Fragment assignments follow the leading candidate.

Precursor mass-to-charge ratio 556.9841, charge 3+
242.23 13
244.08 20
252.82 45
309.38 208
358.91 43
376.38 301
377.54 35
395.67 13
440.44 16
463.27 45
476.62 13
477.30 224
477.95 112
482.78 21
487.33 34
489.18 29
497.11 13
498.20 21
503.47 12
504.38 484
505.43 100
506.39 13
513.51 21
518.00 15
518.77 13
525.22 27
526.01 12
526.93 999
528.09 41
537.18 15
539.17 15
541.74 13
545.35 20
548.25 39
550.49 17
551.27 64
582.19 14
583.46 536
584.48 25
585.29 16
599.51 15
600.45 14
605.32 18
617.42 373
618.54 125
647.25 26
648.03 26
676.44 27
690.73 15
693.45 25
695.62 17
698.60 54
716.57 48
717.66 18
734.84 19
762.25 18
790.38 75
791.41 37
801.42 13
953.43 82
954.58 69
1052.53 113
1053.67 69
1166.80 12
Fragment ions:
376.38 y1+
504.38 y2+
252.82 y2++
617.42 y3+
309.38 y3++
716.57 y4+
358.91 y4++
676.44 b4+
790.38 b5+
953.43 b6+
477.30 b6++
1052.53 b7+
526.93 b7++
583.46 b8++
647.25 b9++
487.33 y2-NH3+
377.54 y1+ 13C
505.43 y2+ 13C
618.54 y3+ 13C
717.66 y4+ 13C
791.41 b5+ 13C
1053.67 b7+ 13C
Rank 1: [TMT6plex]-DPYANYVIQK[TMT6plex] (99%)
Molecular formula: C72[13C]8H123N15[15N]2O21; Theoretical neutral mass: 1667.9289 Da; Explained intensity: 80%; Bond coverage: 6 of 9; Protein: Pumilio 12 (PAPYR_2913, A0ABQ8UND5); Location: 702-711; Order taken from the database: D1-A4

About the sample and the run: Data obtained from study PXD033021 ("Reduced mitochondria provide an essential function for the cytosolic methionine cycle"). This sample is of Paratrimastix pyriformis origin. Experimental condition: material: cells; tmt channels: differential centrifugation subcellular fractions (LOPIT). Proteins were cut into peptides with trypsin. Fragmentation by CID; spectra measured on Orbitrap Fusion. Fragment m/z values are accurate only to about 0.5.